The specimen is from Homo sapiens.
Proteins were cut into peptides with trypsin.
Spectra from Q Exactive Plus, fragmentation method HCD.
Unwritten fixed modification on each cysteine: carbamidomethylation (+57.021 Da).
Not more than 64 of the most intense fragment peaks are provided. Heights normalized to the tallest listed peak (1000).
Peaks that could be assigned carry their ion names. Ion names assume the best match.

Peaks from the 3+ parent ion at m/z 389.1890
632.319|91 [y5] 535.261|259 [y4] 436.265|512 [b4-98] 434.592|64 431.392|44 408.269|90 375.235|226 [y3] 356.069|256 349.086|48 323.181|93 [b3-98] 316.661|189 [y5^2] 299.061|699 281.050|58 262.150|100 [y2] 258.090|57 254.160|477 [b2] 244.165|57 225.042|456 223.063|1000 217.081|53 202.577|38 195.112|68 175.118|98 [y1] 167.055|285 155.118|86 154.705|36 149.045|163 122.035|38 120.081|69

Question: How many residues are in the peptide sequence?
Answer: 9 residues in total.

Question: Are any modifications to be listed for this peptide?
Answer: Yes (phosphorylation on S3).

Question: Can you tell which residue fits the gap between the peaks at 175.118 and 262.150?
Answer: gap=87.032; residue=serine (S); residue mass=87.032

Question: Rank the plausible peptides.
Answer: RPS(ph)LPCISR
P(correct): 99%